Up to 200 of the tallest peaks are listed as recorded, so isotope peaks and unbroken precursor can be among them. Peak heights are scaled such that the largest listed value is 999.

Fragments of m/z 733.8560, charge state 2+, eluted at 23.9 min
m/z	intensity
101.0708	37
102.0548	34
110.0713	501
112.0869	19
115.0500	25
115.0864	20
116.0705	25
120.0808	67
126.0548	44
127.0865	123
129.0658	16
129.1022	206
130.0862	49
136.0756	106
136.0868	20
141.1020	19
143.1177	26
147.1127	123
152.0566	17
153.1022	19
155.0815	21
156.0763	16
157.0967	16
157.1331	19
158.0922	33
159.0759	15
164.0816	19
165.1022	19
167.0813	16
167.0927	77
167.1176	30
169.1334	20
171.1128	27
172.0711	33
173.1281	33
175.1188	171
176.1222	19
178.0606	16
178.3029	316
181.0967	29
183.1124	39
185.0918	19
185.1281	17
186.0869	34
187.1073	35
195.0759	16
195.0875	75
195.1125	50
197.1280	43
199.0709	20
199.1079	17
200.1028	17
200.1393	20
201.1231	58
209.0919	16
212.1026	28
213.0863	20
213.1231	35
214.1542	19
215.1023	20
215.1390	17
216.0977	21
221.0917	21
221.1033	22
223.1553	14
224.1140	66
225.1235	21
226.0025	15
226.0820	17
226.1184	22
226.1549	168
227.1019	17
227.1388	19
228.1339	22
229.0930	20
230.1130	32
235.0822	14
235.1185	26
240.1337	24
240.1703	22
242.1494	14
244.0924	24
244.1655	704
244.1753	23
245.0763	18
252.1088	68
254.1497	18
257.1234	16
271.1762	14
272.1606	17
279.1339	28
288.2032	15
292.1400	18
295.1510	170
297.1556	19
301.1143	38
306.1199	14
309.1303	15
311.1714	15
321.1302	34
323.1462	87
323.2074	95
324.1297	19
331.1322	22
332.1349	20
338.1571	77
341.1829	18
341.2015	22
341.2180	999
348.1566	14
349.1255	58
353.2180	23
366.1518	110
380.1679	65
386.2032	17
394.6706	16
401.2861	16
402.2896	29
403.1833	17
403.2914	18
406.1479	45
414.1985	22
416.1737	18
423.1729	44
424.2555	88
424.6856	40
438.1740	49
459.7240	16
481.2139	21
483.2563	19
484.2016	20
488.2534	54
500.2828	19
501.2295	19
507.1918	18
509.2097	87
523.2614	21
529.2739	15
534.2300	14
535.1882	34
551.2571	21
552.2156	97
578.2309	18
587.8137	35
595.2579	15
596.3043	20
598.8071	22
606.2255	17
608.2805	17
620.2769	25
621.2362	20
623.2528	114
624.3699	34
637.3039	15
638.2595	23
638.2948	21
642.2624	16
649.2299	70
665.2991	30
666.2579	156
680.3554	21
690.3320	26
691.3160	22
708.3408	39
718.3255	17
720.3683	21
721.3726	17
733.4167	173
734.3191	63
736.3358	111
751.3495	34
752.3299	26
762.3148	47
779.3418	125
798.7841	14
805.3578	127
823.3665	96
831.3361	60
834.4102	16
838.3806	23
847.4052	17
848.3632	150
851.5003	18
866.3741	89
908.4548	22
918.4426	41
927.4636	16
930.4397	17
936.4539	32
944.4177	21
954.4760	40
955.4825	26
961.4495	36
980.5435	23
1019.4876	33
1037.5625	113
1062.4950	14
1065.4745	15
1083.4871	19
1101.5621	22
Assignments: imm E 102.0548; imm H 110.0713; b1 115.0500; y1-H2O 129.1022; y1-NH3 130.0862; y1 147.1127; internal GH-CO 167.0927; internal PP-CO 167.1176; b2 172.0711; internal IS-CO 173.1281; internal IS-H2O 183.1124; internal GH 195.0875; internal PP 195.1125; internal NI-CO 200.1393; internal IS 201.1231; internal EN-CO 216.0977; internal EN-H2O 226.0820; y2-H2O 226.1549; y2-NH3 227.1388; internal NI 228.1339; b3 229.0930; internal EN 244.0924; y2 244.1655; internal GGH 252.1088; internal GEN 301.1143; internal HGE-H2O 306.1199; internal GGHG 309.1303; y3-H2O 323.2074; internal HGE 324.1297; a4 338.1571; y3 341.2180; internal SIM(ox) 348.1566; b4 366.1518; internal GENI 414.1985; b5 423.1729; y4-CH4SO 424.2555; b9-H2O++ 424.6856; internal HGEN 438.1740; y4 488.2534; b6 552.2156; y6-CH4SO 624.3699; a7 638.2595; b7-NH3 649.2299; b7 666.2579; a8 751.3495; b8-NH3 762.3148; b8 779.3418; a9 838.3806; b9-H2O 848.3632; y8-CH4SO 851.5003; b9 866.3741; b10-H2O 961.4495; y9-CH4SO 980.5435; y10-CH4SO 1037.5625; b11-CH4SO 1062.4950; y10 1101.5621
Ranked matches:
1. (carb)-AGGHGENISIM(ox)PPK	fairly high, 85%
Mods: carbamylation on the N-terminus and oxidation on M11
Formula: C61H99N19O21S
Mass error: -0.6 ppm
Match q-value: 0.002
From protein: RRM domain-containing protein (O3P69_016372, A0AAW0TDX0)
Residues: 2-15
Protein's organism: Scylla paramamosain
Residues the ladder does not order: none

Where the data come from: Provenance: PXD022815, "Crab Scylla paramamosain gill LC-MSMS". The biological material was derived from Scylla paramamosain. Digest: trypsin. The instrument in this experiment was Orbitrap Fusion Lumos; ions were fragmented by HCD.